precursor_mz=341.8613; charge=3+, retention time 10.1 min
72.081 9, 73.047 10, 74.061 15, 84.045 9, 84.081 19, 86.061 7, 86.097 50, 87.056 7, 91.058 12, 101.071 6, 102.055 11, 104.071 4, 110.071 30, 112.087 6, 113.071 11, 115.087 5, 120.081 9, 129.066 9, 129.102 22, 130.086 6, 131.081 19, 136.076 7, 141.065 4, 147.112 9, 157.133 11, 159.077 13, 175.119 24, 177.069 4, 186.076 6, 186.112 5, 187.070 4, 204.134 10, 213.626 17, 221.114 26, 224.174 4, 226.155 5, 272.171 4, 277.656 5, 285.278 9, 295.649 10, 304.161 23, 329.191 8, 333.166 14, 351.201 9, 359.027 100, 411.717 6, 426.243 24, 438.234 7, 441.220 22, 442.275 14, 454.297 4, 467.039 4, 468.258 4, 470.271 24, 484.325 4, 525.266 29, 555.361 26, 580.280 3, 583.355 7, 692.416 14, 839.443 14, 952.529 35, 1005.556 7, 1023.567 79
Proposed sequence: ALREIHER, probability 99%
Mods: none
Molecular formula: C43H74N16O13
Calculated mass: 1022.5621 Da
Error: -0.1 ppm
Intensity explained: 46%
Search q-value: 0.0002
Peak labels:
84.045,Imm-E-H2O
86.097,Imm-L/I
102.055,Imm-E
110.071,Imm-H
112.087,Imm-R-NH3
157.133,a2
175.119,y1
221.114,y3²⁺
277.656,y4²⁺
304.161,y2
411.717,y6-NH3²⁺
441.220,y3
442.275,a4
468.258,y7-NH3²⁺
470.271,b4
555.361,a5
583.355,b5
839.443,y6
952.529,y7
1023.567,precursor

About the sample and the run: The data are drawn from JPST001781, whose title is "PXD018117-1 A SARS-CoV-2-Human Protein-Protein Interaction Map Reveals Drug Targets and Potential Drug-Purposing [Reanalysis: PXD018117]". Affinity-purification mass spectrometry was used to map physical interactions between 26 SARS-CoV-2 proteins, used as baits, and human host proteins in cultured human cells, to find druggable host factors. The enzyme used for digestion was trypsin. MS/MS acquired on Q Exactive Plus.